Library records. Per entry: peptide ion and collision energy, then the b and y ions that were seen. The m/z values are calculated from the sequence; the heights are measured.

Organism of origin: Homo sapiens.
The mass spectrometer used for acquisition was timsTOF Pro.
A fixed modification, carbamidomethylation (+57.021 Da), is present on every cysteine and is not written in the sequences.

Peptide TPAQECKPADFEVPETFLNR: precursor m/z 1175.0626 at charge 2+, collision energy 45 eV
527.2460 0.441 "b5"
650.3621 0.424 "y5"
687.2767 1.000 "b6"
815.3716 0.864 "b7"
876.4574 0.491 "y7"
912.4244 0.356 "b8"
975.5258 0.407 "y8"
983.4615 0.695 "b9"
1098.4884 0.813 "b10"

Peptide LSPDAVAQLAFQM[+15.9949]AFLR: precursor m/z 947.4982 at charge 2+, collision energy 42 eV
201.1234 0.388 "b2"
288.2030 0.370 "y2"
413.2031 0.188 "b4"
435.2714 0.473 "y3"
484.2402 0.570 "b5"
506.3085 0.339 "y4"
583.3086 1.000 "b6"
653.3439 0.442 "y5"
654.3457 0.588 "b7"
781.4025 0.521 "y6"
782.4043 0.345 "b8"
895.4883 0.158 "b9"
928.4709 0.224 "y7"
966.5255 0.121 "b10"
999.5081 0.188 "y8"
1112.5922 0.309 "y9"
1113.5939 0.224 "b11"
1240.6506 0.188 "y10"
1241.6525 0.146 "b12"
1311.6879 0.333 "y11"

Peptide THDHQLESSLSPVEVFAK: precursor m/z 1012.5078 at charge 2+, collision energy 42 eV
239.1139 1.000 "b2"
354.1408 0.310 "b3"
365.2183 0.635 "y3"
464.2867 0.492 "y4"
491.1997 0.833 "b4"
593.3293 0.095 "y5"
619.2583 0.865 "b5"
732.3423 0.556 "b6"
789.4505 0.198 "y7"
861.3849 0.079 "b7"
876.4825 0.484 "y8"
989.5666 0.294 "y9"
1148.5331 0.079 "b10"
1163.6306 0.421 "y11"
1235.5651 0.373 "b11"
1292.6732 0.095 "y12"

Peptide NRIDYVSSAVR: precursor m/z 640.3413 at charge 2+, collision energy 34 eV
271.1513 0.217 "b2"
384.2354 0.239 "b3"
499.2623 1.000 "b4"
519.2885 0.212 "y5"
618.3569 0.348 "y6"
662.3256 0.239 "b5"
761.3940 0.424 "b6"
781.4203 0.245 "y7"
848.4261 0.234 "b7"
896.4472 0.255 "y8"
935.4581 0.228 "b8"
1006.4952 0.478 "b9"
1009.5313 0.228 "y9"

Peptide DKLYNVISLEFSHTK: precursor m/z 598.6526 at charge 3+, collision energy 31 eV
357.2133 0.757 "b3"
367.1976 0.437 "b6(2+)"
385.2194 0.543 "y3"
431.2269 0.466 "y7(2+)"
467.2556 0.622 "b8(2+)"
472.2514 0.447 "y4"
520.2766 0.117 "b4"
531.2849 0.534 "y9(2+)"
619.3198 1.000 "y5"
634.3195 0.796 "b5"
637.8406 0.757 "y11(2+)"
733.3879 0.825 "b6"
748.3624 0.708 "y6"
846.4720 0.476 "b7"
861.4465 0.262 "y7"
933.5040 0.553 "b8"
948.4785 0.815 "y8"
1061.5626 0.379 "y9"

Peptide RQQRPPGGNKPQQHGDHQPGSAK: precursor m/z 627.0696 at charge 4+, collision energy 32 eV
459.2562 1.000 "y5"
724.3737 0.516 "y7"
736.8951 0.559 "b13(2+)"
896.4221 0.538 "y9"
968.9723 0.667 "y19(2+)"
1033.4810 0.441 "y10"

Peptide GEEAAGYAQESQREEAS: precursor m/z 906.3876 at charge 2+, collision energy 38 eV
306.1296 0.380 "y3"
316.1139 1.000 "b3"
387.1510 0.843 "b4"
458.1881 0.512 "b5"
515.2096 0.496 "b6"
591.2733 0.958 "y5"
678.2729 0.405 "b7"
719.3318 0.488 "y6"
749.3101 0.380 "b8"
806.3639 0.893 "y7"
877.3687 0.355 "b9"
935.4065 0.636 "y8"
1006.4113 0.364 "b10"
1063.4651 0.182 "y9"
1093.4432 0.182 "b11"
1134.5022 0.479 "y10"
1297.5656 0.298 "y11"
1354.5869 0.306 "y12"
1377.6029 0.380 "b13"
1425.6240 0.397 "y13"

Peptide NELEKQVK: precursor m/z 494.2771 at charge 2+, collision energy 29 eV
244.0928 0.173 "b2"
357.1768 0.363 "b3"
374.2398 0.201 "y3"
486.2195 0.191 "b4"
502.3347 0.403 "y4"
631.3774 1.000 "y5"
742.3730 0.151 "b6"
744.4614 0.590 "y6"
841.4414 0.043 "b7"

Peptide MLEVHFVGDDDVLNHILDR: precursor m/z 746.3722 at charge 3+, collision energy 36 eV
245.1318 0.451 "b2"
327.1901 0.637 "y5(2+)"
374.1744 0.389 "b3"
384.2116 0.584 "y6(2+)"
403.2299 0.478 "y3"
473.2428 0.575 "b4"
490.2878 0.726 "y8(2+)"
516.3140 0.540 "y4"
547.8013 0.734 "y9(2+)"
605.3148 0.212 "y10(2+)"
610.3018 0.212 "b5"
629.7740 0.743 "b11(2+)"
653.3729 0.372 "y5"
662.8282 0.611 "y11(2+)"
691.3389 0.620 "y12(2+)"
740.8732 1.000 "y13(2+)"
757.3702 0.646 "b6"
767.4158 0.699 "y6"
814.4073 0.823 "y14(2+)"
856.4386 0.372 "b7"
880.4999 0.319 "y7"
882.9368 0.487 "y15(2+)"
917.9432 0.195 "b16(2+)"
932.4710 0.504 "y16(2+)"
996.9923 0.195 "y17(2+)"
1028.4869 0.434 "b9"
1053.5343 0.089 "y18(2+)"
1258.5409 0.354 "b11"
1324.6492 0.089 "y11"
1357.6093 0.354 "b12"